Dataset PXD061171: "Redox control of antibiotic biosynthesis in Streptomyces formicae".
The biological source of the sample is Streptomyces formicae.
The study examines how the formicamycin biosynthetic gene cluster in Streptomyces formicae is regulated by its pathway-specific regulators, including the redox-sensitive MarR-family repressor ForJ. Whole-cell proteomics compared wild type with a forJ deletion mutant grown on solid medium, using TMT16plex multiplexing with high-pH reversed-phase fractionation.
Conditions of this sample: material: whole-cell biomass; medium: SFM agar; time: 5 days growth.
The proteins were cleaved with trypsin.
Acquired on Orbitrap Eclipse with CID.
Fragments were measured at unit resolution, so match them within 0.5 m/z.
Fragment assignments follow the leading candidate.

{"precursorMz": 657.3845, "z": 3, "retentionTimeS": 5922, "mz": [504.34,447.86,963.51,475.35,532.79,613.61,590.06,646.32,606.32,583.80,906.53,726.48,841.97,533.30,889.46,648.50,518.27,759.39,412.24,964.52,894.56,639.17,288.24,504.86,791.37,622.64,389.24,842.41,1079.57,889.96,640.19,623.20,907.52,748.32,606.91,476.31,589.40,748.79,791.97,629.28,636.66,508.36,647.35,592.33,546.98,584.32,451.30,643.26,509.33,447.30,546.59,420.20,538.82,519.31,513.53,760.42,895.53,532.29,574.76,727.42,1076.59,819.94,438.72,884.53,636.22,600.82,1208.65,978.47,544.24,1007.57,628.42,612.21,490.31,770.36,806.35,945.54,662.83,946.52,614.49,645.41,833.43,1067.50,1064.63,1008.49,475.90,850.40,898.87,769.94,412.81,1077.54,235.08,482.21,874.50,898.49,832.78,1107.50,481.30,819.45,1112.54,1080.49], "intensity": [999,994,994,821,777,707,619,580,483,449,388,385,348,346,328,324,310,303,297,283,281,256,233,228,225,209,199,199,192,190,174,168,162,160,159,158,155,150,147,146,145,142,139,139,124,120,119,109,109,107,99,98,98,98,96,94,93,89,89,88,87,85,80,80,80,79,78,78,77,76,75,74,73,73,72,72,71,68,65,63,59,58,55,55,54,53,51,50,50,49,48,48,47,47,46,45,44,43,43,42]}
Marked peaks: 288.24 -> y2; 389.24 -> y3; 518.27 -> y4; 646.32 -> y5; 759.39 -> y6; 906.53 -> y7; 963.51 -> y8; 482.21 -> y8++; 1076.59 -> y9; 538.82 -> y9++; 623.20 -> y11++; 748.32 -> y14++; 475.35 -> b2; 726.48 -> b5; 894.56 -> b7; 1007.57 -> b8; 504.34 -> b8++; 1064.63 -> b9; 532.79 -> b9++; 606.32 -> b10++; 662.83 -> b11++; 791.37 -> b13++; 841.97 -> b14++; 898.49 -> b15++; 628.42 -> y5-H2O; 945.54 -> y8-H2O; 447.30 -> a2; 889.46 -> y7-NH3 or b15-H2O++; 519.31 -> y4 iso1; 647.35 -> y5 iso1; 727.42 -> b5 iso1; 760.42 -> y6 iso1; 895.53 -> b7 iso1; 907.52 -> y7 iso1; 964.52 -> y8 iso1; 1008.49 -> b8 iso1; 1077.54 -> y9 iso1
Best match: (+304.21)-GLPPGPAIGFLQETLR
Confidence: 0.99
Other possibilities: none in contention
Modified residues: a TMTpro tag on the N-terminus
Matched intensity: 51%
Backbone bonds with an ion: 11 of 15
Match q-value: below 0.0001
Stretches of unproven order: G1-L2, P3-G5, P6-A7